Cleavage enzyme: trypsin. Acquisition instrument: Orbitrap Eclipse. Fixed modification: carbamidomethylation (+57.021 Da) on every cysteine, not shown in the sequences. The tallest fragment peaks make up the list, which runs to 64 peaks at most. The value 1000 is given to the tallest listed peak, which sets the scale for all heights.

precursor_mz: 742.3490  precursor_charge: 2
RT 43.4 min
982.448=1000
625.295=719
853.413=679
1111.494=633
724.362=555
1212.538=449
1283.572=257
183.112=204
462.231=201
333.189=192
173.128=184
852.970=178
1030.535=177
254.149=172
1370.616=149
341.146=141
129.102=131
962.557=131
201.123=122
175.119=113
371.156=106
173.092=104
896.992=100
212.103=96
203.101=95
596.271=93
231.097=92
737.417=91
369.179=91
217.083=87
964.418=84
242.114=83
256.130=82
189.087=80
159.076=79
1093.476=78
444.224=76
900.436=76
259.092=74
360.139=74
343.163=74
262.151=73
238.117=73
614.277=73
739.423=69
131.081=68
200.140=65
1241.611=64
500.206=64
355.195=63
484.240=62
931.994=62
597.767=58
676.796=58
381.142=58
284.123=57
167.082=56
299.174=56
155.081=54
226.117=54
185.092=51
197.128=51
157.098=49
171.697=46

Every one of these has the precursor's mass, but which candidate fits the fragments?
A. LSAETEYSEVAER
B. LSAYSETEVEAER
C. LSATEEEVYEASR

The answer is C, LSATEEEVYEASR.

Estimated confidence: almost certain
Peak identities: 175.119 is y1 | 262.151 is y2 | 333.189 is y3 | 462.231 is y4 | 625.295 is y5 | 724.362 is y6 | 853.413 is y7 | 982.448 is y8 | 1111.494 is y9 | 1212.538 is y10 | 1283.572 is y11 | 1370.616 is y12 | 201.123 is b2 | 444.224 is y4-H2O | 1093.476 is y9-H2O | 597.767 is y10-H2O++ | 676.796 is y12-H2O++ | 183.112 is b2-H2O | 254.149 is b3-H2O | 355.195 is b4-H2O | 484.240 is b5-H2O | 173.128 is a2 | 131.081 is int(SA-CO) | 155.081 is int(AT-H2O) | 159.076 is int(SA) | 173.092 is int(AT) | 203.101 is int(TE-CO) | 231.097 is int(TE) | 259.092 is int(EE) | 360.139 is int(TEE)